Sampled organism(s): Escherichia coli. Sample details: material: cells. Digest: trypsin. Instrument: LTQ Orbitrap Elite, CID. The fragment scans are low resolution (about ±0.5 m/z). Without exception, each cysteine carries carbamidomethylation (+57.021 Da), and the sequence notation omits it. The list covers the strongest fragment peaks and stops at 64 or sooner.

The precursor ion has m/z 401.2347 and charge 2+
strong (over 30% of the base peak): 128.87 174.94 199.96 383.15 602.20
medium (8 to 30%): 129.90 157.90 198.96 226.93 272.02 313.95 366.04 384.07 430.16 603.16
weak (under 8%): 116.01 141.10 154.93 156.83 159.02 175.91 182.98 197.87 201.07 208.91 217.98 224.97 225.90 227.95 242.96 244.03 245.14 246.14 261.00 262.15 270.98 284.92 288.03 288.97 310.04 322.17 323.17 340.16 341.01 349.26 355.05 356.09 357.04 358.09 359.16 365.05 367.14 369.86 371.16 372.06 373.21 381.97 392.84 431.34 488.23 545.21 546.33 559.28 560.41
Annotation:
157.90,y1-17
174.94,y1
182.98,b2-17
199.96,b2
246.14,y2
355.05,b4-17
359.16,y3
372.06,b4
430.16,y4
431.34,y4 isotope
545.21,y5
546.33,y5 isotope
602.20,y6
603.16,y6 isotope
Best hit: AKGDALAR (0.99)
Precursor mass error: +5.5 ppm | Share of listed intensity explained: 42% | Backbone bonds with an ion: 6 of 7 | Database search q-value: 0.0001 | Taxon: Escherichia coli | Precursor neutral mass: 800.455 Da | Order not fixed by the main ion series: A1-K2